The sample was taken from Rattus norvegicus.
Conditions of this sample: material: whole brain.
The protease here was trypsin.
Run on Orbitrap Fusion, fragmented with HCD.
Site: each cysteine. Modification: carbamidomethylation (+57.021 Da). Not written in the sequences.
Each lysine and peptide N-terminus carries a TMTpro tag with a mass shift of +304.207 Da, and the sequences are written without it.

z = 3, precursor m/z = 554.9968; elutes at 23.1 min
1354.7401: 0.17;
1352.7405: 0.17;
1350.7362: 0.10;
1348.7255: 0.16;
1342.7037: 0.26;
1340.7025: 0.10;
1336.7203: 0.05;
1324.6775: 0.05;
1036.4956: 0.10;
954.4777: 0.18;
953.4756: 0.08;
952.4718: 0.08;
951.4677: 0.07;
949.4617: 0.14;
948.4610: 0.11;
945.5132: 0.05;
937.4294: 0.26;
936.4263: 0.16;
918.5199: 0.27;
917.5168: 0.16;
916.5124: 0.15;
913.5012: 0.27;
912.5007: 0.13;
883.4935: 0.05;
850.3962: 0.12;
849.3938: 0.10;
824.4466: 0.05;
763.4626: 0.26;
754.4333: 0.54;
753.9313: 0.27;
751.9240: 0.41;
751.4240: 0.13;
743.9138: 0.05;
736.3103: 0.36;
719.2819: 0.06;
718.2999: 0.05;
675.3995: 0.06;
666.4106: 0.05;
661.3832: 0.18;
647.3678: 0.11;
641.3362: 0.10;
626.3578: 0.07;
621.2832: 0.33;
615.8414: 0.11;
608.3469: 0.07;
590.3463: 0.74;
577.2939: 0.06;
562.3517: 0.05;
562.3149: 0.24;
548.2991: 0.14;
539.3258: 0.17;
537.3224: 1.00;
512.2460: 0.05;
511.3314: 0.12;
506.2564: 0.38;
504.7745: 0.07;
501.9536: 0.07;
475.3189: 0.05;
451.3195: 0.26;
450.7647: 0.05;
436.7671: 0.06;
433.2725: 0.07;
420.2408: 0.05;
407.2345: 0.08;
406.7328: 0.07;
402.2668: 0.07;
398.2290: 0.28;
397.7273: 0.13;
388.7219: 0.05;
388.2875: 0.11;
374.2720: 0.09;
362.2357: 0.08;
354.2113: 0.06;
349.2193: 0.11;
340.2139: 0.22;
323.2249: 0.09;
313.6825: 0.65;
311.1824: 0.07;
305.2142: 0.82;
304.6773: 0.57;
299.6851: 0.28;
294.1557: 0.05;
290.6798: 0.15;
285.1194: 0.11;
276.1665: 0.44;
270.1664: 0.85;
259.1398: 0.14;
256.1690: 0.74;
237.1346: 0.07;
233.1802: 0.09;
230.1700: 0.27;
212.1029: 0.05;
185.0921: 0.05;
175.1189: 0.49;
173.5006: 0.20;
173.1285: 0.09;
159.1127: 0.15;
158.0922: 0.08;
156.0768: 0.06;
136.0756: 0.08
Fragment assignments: 451.3195 is y1 +K | 666.4106 is y3 +SQ | 763.4626 is y4 +P | 537.3224 is y7^2+ +GPR | 362.2357 is b1 +G | 475.3189 is b2 +L | 590.3463 is b3 +D | 647.3678 is b4 +G | 450.7647 is b6^2+ +PR | 883.4935 is b6-NH3 | 562.3517 is a3 | 305.2142 is tag ion
Shortlist: {"GLDGPRPSQK": 0.90}
Monoisotopic mass: 1661.9710 Da; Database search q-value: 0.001; From protein: Neurobeachin (Nbea, A0A8I6AP41); Residues whose order the peaks leave open: P5-R6, S8-Q9